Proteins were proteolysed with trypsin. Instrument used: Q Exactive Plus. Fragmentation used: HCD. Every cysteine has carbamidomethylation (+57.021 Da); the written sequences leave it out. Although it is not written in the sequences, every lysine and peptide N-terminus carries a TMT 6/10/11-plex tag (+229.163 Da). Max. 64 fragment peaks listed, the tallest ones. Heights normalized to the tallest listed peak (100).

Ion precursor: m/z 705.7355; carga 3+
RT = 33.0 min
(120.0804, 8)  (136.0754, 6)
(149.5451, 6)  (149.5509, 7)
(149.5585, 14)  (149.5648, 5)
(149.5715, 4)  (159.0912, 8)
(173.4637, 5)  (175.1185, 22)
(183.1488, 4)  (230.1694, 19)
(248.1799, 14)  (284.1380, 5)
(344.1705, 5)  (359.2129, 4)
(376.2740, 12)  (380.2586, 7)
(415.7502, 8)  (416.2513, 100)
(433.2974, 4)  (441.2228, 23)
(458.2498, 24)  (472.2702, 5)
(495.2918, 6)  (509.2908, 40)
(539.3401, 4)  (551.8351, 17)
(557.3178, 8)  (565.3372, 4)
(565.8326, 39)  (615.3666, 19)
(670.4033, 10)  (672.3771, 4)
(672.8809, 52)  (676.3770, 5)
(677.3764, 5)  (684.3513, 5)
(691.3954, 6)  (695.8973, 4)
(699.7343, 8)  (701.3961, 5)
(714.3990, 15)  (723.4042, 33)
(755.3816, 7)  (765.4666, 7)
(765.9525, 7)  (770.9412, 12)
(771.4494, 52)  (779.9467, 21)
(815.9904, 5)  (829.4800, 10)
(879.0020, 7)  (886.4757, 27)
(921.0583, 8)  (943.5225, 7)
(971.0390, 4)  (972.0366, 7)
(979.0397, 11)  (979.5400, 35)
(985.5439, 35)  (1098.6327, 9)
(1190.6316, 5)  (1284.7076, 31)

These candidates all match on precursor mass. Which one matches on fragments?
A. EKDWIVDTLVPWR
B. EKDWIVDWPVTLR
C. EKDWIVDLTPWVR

A. Compare the matched b and y ions: 20 for A, 14 for B and 16 for C.

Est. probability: 99%
Interpreted peaks: imm W (159.09), y1 (175.12), cleaved tag (230.17), int PW (284.14), y2-NH3 (344.17), b1 (359.21), b3(2+) (416.25), y3-NH3 (441.22), y3 (458.25), b4(2+) (509.29), y4 (557.32), b5(2+) (565.83), b6(2+) (615.37), y5 (670.40), b7(2+) (672.88), precursor-H2O(3+) (699.73), b8-H2O(2+) (714.40), b8(2+) (723.40), b9-H2O(2+) (770.94), y6 (771.45), b9(2+) (779.95), b10(2+) (829.48), y12(2+) (879.00), y7 (886.48), b12(2+) (971.04), y8 (985.54), y9 (1098.63), y10 (1284.71)